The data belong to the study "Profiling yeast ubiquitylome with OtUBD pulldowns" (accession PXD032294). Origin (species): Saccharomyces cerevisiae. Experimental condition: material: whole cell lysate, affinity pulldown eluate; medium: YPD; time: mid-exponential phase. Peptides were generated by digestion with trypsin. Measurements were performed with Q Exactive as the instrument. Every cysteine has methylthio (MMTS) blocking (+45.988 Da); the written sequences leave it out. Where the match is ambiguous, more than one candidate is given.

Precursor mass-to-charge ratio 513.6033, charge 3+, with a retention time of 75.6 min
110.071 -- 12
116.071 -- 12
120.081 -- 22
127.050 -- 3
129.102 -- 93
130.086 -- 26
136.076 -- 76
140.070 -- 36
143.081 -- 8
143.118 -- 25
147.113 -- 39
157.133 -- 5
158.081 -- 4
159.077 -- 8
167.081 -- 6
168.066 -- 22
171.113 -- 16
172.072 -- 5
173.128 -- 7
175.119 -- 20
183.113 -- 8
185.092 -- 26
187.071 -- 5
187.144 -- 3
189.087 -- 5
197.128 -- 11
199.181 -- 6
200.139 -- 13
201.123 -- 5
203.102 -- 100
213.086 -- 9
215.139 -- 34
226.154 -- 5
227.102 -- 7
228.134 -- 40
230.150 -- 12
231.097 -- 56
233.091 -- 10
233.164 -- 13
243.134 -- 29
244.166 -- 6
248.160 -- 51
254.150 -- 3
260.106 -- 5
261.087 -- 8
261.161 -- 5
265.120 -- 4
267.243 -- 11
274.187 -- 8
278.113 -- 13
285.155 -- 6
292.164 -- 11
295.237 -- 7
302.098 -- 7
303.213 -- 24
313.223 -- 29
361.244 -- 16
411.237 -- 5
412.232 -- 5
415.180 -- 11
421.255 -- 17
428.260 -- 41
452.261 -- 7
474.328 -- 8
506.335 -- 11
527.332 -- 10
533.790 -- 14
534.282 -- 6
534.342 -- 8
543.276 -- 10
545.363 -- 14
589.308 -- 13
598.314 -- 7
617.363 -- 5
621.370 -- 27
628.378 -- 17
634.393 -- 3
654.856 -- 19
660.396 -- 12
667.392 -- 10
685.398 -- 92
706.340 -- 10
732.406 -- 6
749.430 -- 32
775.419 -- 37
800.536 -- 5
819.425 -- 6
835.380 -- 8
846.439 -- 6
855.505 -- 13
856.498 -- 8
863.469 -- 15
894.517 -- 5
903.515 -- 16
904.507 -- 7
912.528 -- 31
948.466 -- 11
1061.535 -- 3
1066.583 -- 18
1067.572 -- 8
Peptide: TELEYKDDALITK
Est. probability: 0.99
Alternatives: none close
Mods: none
Chemical formula: C68H111N15O25
Theoretical neutral mass: 1537.7876 Da
Mass error: +0.3 ppm
Intensity explained: 40%
Protein: Protein arginine N-methyltransferase 2 (RMT2, Q03305)
Taxon: Saccharomyces cerevisiae
Neutral mass: 1537.788 Da
Fragment ions:
y1 +K: 147.113
y2 +T: 248.160
y3 +I: 361.244
y4 +L: 474.328
y5 +A: 545.363
y6 +D: 660.396
y7 +D: 775.419
y8 +K: 903.515
y8^2+: 452.261
y9 +Y: 1066.583
y9^2+: 533.790
y10^2+ +E: 598.314
y11^2+ +L: 654.856
b2 +TE: 231.097
y1-H2O: 129.102
y1-NH3: 130.086
y2-H2O: 230.150
y2-NH3^2+: 116.071
y10-H2O^2+: 589.308
b2-H2O: 213.086
a2: 203.102
internal-DDA: 302.098
internal-DDAL: 415.180
immonium Y: 136.076